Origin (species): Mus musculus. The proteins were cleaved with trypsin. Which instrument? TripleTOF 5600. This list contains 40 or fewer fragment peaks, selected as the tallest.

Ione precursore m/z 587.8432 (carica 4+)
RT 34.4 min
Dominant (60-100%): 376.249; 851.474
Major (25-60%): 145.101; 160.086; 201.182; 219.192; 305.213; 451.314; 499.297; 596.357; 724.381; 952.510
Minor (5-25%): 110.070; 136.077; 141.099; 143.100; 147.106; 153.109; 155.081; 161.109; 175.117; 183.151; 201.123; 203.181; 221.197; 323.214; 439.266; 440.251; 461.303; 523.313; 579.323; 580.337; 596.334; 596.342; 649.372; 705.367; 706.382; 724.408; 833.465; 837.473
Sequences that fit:
- (itraq8)-AFGSGIDIK(itraq8)PGTPPIGGR - near certain
PTMs: an iTRAQ 8-plex tag on the N-terminus and an iTRAQ 8-plex tag on K9 | Monoisotopic mass: 2347.3473 Da | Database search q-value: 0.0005 | From protein: Protein PRRC2C (Prrc2c, Q3TLH4) | Residues: 2614-2631 | Order not fixed by the main ion series: S4-G5, I8-K9, P10-T12, P14-G17
Assignments: y(1) = 175.117, y(5) = 499.297, y(6) = 596.357, y(9) = 851.474, b(1) = 376.249, b(2) = 523.313, b(3) = 580.337, b(5) = 724.381, b(6) = 837.473, b(7) = 952.510, y(6)-NH3 = 579.323, y(9)-H2O = 833.465, b(4)-H2O = 649.372, b(5)-H2O = 706.382, int(PG) = 155.081, intact tag = 305.213